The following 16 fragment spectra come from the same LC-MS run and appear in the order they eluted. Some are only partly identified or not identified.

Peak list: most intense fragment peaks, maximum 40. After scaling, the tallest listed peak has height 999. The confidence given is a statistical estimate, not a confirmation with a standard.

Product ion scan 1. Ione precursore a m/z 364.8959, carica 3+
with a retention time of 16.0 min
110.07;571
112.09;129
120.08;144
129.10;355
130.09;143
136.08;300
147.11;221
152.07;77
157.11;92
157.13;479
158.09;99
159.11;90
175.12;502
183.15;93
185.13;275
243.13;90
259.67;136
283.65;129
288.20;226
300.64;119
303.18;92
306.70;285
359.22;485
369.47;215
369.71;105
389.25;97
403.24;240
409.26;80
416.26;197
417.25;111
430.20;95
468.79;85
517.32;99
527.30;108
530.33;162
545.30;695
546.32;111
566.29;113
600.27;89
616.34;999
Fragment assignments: 110.07 [immonium H], 112.09 [immonium R-NH3], 157.11 [b2++], 158.09 [y1-NH3], 175.12 [y1], 288.20 [y2], 359.22 [parent-NH3+++], 403.24 [b6++], 409.26 [b3-NH3], 417.25 [y3], 468.79 [y7++], 530.33 [y4]
Proposed peptide: RRIHLELR
Confidence: confident
Modifications: none
Cleavages seen: 6 of 7
Precursor neutral mass: 1091.666 Da

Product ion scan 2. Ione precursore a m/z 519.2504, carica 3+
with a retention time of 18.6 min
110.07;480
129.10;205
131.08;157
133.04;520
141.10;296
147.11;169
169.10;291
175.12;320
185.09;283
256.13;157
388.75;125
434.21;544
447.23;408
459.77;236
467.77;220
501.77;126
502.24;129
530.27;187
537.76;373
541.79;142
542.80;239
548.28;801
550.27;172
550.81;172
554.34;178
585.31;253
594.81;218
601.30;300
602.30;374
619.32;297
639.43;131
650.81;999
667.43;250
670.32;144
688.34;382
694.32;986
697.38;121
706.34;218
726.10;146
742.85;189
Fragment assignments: 141.10 [a2], 169.10 [b2], 175.12 [y1], 256.13 [b3], 434.21 [y11+++], 502.24 [y8++], 537.76 [y9++], 650.81 [y11++], 694.32 [y12++], 742.85 [y13++]
Proposed peptide: APSPEAEDEEVARR
Confidence: fairly confident
Modifications: none
Cleavages seen: 6 of 13
From protein: Retinol dehydrogenase 13 (Rdh13, Q8CEE7)
Species: Mus musculus
Precursor neutral mass: 1554.729 Da

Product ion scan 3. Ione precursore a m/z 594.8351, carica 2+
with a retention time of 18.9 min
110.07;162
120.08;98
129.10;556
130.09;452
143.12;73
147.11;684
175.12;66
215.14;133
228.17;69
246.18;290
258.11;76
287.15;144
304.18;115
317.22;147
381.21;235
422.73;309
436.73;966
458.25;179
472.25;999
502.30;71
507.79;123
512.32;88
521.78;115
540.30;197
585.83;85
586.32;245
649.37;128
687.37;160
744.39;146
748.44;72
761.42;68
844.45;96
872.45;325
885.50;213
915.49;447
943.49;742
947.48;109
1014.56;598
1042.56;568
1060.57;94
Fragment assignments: 110.07 [immonium H], 120.08 [immonium F], 129.10 [y1-H2O], 130.09 [y1-NH3], 147.11 [y1], 228.17 [y2-H2O], 246.18 [y2], 287.15 [b2-NH3], 304.18 [b2], 317.22 [y3], 436.73 [b7++], 472.25 [b8++], 502.30 [y5], 521.78 [b9++], 540.30 [b4], 585.83 [parent-H2O++], 586.32 [parent-NH3++], 649.37 [y6], 687.37 [b5], 744.39 [b6], 748.44 [y7], 872.45 [b7], 885.50 [y8], 915.49 [a8], 943.49 [b8], 1014.56 [a9], 1042.56 [b9]
Proposed peptide: FRHVFGQAVK
Confidence: confident
Modifications: none
Cleavages seen: 8 of 9
Precursor neutral mass: 1187.656 Da

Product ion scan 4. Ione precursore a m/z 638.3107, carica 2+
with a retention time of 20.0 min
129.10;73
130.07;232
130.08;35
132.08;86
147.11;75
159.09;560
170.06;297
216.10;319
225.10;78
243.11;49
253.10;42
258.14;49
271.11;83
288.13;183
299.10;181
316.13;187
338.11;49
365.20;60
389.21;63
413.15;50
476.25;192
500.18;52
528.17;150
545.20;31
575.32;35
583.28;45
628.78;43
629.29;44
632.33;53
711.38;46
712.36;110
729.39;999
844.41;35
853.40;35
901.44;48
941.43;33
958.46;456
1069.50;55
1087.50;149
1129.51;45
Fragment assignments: 129.10 [y1-H2O], 130.08 [y1-NH3], 147.11 [y1], 258.14 [y2-H2O], 853.40 [b7], 1129.51 [b9]
Proposed peptide: MHLREGEFEK
Confidence: tentative
Precursor neutral mass: 1274.607 Da

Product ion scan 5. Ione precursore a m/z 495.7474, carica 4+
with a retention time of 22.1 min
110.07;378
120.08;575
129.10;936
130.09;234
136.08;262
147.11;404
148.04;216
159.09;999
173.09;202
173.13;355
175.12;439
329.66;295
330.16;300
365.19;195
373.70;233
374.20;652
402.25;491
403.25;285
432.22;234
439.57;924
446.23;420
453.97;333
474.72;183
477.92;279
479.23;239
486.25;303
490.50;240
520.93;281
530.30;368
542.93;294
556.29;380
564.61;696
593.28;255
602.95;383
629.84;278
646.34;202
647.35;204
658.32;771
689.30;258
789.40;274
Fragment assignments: 110.07 [immonium H], 120.08 [immonium F], 129.10 [y1-H2O], 130.09 [y1-NH3], 147.11 [y1], 365.19 [b4], 479.23 [b5], 556.29 [y10++], 593.28 [b6], 629.84 [y11++]
Proposed peptide: HAVGNNEFGAVDHERLSK
Confidence: fairly confident
Modifications: none
Cleavages seen: 6 of 17
From protein: [Pyruvate dehydrogenase [acetyl-transferring]]-phosphatase 1, mitochondrial (Pdp1, Q3UV70)
Species: Mus musculus
Precursor neutral mass: 1978.960 Da

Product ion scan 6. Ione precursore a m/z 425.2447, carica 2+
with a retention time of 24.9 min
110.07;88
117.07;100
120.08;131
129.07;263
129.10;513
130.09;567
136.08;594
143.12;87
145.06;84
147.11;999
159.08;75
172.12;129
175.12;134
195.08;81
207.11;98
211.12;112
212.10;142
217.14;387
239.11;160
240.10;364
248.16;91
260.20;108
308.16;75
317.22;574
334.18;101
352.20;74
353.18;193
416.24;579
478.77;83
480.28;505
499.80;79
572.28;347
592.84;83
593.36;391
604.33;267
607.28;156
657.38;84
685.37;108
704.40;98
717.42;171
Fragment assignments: 129.10 [y1-H2O], 130.09 [y1-NH3], 136.08 [immonium Y], 147.11 [y1], 239.11 [b2-H2O], 240.10 [b2-NH3], 260.20 [y2], 317.22 [y3], 334.18 [internal LYG], 353.18 [b3-NH3], 416.24 [parent-H2O++], 480.28 [y4], 572.28 [b5-H2O], 593.36 [y5], 685.37 [b6-H2O], 704.40 [y6-NH3]
Proposed peptide: QQLYGIK
Confidence: confident
Modifications: none
Cleavages seen: 5 of 6
Precursor neutral mass: 848.475 Da

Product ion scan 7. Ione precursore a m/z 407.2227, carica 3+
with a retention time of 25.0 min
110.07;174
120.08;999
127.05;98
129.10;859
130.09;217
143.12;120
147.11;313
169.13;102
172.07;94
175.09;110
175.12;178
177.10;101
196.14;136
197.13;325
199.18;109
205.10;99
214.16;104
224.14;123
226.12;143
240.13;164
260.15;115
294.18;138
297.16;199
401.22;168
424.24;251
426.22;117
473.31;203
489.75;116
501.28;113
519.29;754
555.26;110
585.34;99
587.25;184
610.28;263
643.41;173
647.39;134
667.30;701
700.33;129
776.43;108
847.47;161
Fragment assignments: 120.08 [immonium F], 129.10 [y1-H2O], 130.09 [y1-NH3], 147.11 [y1], 214.16 [a2], 224.14 [b2-H2O], 226.12 [internal PQ], 260.15 [y4++], 294.18 [y2], 401.22 [parent-H2O+++], 424.24 [y7++], 426.22 [b4-H2O], 489.75 [y8++], 501.28 [y4-H2O], 519.29 [y4], 555.26 [b5-H2O], 776.43 [y6], 847.47 [y7]
Proposed peptide: QLMAEKPQFK
Confidence: confident
Modifications: none
Cleavages seen: 6 of 9
From protein: Spectrin beta chain, erythrocytic (Sptb, P15508)
Species: Mus musculus
Precursor neutral mass: 1218.646 Da

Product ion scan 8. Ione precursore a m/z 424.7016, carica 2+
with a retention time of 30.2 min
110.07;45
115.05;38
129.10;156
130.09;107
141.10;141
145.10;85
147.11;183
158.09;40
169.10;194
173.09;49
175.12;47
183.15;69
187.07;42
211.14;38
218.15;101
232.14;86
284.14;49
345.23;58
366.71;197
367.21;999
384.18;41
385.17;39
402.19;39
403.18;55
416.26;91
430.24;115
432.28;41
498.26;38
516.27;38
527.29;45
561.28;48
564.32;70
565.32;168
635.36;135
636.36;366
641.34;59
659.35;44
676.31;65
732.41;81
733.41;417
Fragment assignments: 129.10 [y1-H2O], 130.09 [y1-NH3], 145.10 [a2], 147.11 [y1], 173.09 [b2], 430.24 [y3], 561.28 [y4], 676.31 [y5]
Proposed peptide: ATDMPWK
Confidence: fairly confident
Modifications: none
Cleavages seen: 4 of 6
Precursor neutral mass: 847.389 Da

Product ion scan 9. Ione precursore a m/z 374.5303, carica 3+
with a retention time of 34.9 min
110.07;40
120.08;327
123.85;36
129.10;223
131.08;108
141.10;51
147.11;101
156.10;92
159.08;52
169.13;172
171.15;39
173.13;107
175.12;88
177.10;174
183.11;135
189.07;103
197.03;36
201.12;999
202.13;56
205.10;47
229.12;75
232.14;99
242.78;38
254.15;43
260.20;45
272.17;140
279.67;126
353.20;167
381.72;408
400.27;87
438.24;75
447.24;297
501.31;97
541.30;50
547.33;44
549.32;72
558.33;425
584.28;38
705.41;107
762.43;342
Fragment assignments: 120.08 [immonium F], 131.08 [internal GT-CO], 159.08 [internal GT], 175.12 [y1], 177.10 [internal GF-CO], 189.07 [internal MG], 201.12 [a2], 202.13 [a2 isotope], 205.10 [internal GF], 229.12 [b2], 272.17 [y2], 279.67 [y5++], 353.20 [y6++], 381.72 [y7++], 400.27 [y3], 438.24 [y8-H2O++], 447.24 [y8++], 501.31 [y4], 558.33 [y5], 705.41 [y6], 762.43 [y7]
Proposed peptide: DLMGFGTKPR
Confidence: confident
Modifications: none
Cleavages seen: 8 of 9
Precursor neutral mass: 1120.569 Da

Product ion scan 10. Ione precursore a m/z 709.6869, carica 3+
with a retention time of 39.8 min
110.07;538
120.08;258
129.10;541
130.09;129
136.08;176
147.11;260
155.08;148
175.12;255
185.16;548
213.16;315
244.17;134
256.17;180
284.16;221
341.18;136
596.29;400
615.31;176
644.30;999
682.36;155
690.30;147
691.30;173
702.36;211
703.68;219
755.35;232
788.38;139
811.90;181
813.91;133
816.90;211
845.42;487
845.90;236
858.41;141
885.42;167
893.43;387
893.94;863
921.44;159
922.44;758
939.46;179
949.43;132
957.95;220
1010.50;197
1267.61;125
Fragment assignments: 120.08 [immonium F], 129.10 [y1-H2O], 130.09 [y1-NH3], 147.11 [y1], 256.17 [a3], 284.16 [b3], 341.18 [b4], 702.36 [y12++], 703.68 [parent-H2O+++], 788.38 [y14++], 816.90 [y15++], 845.42 [y16++], 885.42 [y17-NH3++], 893.94 [y17++], 922.44 [y18++]
Proposed peptide: (ac)-AGLGPGGGDSEGGPRPLFC(cam)RK
Confidence: fairly confident
Modifications: acetylation on the N-terminus and carbamidomethylation on C19
Cleavages seen: 7 of 20
Precursor neutral mass: 2126.039 Da

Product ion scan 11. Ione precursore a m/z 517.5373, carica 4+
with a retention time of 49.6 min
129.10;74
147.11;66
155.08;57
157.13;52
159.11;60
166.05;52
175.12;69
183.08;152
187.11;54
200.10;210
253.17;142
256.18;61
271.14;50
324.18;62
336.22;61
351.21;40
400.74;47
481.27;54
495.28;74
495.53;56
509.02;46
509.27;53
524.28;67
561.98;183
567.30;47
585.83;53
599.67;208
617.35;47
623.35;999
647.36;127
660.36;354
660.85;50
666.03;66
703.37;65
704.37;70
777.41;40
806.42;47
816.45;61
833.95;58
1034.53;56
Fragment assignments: 175.12 [y1], 183.08 [b2-NH3], 200.10 [b2], 271.14 [b3], 336.22 [y5++], 400.74 [y6++], 481.27 [y12+++], 524.28 [y13+++], 561.98 [y14+++], 585.83 [y10++], 599.67 [y15+++], 623.35 [y16+++], 666.03 [y17+++], 777.41 [y13-NH3++], 833.95 [y14-NH3++]
Proposed peptide: AQALLERDGLAEEVQRLR
Confidence: confident
Modifications: none
Cleavages seen: 10 of 17
From protein: Alpha-internexin (Ina, P46660)
Species: Mus musculus
Precursor neutral mass: 2066.120 Da

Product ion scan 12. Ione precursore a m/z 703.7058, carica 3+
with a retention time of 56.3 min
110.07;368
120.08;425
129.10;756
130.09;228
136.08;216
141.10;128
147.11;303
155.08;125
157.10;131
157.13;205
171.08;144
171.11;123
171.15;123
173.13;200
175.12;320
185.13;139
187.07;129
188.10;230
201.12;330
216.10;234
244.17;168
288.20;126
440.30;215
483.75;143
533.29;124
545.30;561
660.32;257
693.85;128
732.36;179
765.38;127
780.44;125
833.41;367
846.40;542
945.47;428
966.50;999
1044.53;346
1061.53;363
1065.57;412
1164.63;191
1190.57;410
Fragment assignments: 129.10 [y1-H2O], 130.09 [y1-NH3], 147.11 [y1], 155.08 [internal PG], 187.07 [internal AD], 440.30 [b4], 483.75 [b10++], 533.29 [b11++], 545.30 [y5], 660.32 [y6], 780.44 [b8], 846.40 [y7], 945.47 [y8], 966.50 [b10], 1044.53 [y9], 1065.57 [b11], 1164.63 [b12]
Proposed peptide: GRIIPGADADVVVWDPEATK
Confidence: fairly confident
Modifications: none
Cleavages seen: 9 of 19
Precursor neutral mass: 2108.096 Da

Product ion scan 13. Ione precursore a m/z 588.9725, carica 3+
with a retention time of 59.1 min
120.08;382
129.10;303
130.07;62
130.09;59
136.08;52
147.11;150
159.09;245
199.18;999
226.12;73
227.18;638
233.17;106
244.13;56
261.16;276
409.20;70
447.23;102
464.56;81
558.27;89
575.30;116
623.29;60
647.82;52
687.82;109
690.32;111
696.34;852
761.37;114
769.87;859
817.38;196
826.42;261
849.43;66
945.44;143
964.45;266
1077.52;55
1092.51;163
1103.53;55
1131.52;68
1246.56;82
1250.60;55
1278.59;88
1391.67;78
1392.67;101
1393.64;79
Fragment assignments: 120.08 [immonium F], 129.10 [y1-H2O], 130.09 [y1-NH3], 136.08 [immonium Y], 147.11 [y1], 159.09 [immonium W], 199.18 [a2], 227.18 [b2], 244.13 [y2-NH3], 261.16 [y2], 447.23 [y3], 464.56 [y11+++], 558.27 [y4-NH3], 647.82 [y10++], 687.82 [y11-NH3++], 690.32 [y5], 696.34 [y11++], 769.87 [y12++], 826.42 [y13++], 1391.67 [y11], 1392.67 [y11 isotope]
Proposed peptide: ILFPGRDYIDQWNK
Confidence: confident
Modifications: none
Cleavages seen: 8 of 13
Precursor neutral mass: 1763.896 Da

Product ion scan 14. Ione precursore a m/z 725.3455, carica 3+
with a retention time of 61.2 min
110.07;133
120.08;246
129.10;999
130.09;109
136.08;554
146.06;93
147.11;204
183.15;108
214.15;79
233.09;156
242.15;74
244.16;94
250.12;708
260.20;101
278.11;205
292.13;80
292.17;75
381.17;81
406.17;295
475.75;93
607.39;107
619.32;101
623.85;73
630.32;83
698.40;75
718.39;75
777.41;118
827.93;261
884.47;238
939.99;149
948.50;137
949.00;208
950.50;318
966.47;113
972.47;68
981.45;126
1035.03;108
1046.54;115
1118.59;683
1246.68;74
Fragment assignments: 110.07 [immonium H], 120.08 [immonium F], 136.08 [immonium Y], 1046.54 [y8]
Proposed peptide: ANHSFTPNC(cam)VYDLFVHPR
Confidence: tentative
Lower-ranked matches: KC(cam)QEQSTKFEISSNSC(cam)LK (doubtful)
Different peptides fit this precursor.
Precursor neutral mass: 2173.015 Da

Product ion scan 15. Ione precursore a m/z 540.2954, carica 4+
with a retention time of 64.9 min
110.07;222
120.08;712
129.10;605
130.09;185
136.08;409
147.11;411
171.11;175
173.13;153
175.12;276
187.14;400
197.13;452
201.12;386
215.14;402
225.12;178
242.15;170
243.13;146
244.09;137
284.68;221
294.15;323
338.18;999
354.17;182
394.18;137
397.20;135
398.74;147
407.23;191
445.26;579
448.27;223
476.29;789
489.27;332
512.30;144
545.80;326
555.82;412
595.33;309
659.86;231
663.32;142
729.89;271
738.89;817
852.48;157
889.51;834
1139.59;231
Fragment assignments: 129.10 [y1-H2O], 130.09 [y1-NH3], 136.08 [immonium Y], 147.11 [y1], 215.14 [a2], 225.12 [b2-H2O], 243.13 [b2], 354.17 [b3-H2O], 407.23 [y3], 445.26 [y8++], 889.51 [y8]
Proposed peptide: ELELQEAELTLPSLGKPYK
Confidence: tentative
Precursor neutral mass: 2157.152 Da

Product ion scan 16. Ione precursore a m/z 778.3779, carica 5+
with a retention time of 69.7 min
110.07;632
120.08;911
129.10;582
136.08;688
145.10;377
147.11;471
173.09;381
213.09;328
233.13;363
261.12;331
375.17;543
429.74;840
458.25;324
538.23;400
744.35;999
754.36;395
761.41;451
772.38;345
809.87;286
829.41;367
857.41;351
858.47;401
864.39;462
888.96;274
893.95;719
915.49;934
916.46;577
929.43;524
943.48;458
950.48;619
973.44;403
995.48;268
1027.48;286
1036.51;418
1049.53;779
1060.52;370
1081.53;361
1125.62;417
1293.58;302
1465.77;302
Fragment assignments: 110.07 [immonium H], 129.10 [y1-H2O], 136.08 [immonium Y], 145.10 [a2], 147.11 [y1], 173.09 [b2], 213.09 [internal PD], 233.13 [internal PY-CO], 261.12 [internal PY], 375.17 [internal PYN], 429.74 [y7++], 458.25 [y8++], 538.23 [internal PYNY], 761.41 [y6], 858.47 [y7], 893.95 [y16++], 915.49 [y8], 929.43 [y25+++], 943.48 [y17++], 1049.53 [y19++], 1125.62 [y10], 1465.77 [y13]
Proposed peptide: ATPYNYPVPVRDDGNMPDVPSHPQDPLGPSLDWLK
Confidence: fairly confident
Modifications: none
Cleavages seen: 11 of 34
From protein: NADH dehydrogenase [ubiquinone] 1 alpha subcomplex subunit 3 (Ndufa3, Q9CQ91)
Species: Mus musculus
Precursor neutral mass: 3886.853 Da

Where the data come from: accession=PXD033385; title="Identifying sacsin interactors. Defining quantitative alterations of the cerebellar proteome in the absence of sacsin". Species in the dataset: Homo sapiens and Mus musculus. Recorded for this sample: strain: C57BL/6; material: cerebellum; genotype: Sacs knockout; extract: whole tissue lysate (8 M urea); method: Orbitrap Exploris 480. Peptides were generated by digestion with trypsin. The peptide ions were fragmented by HCD.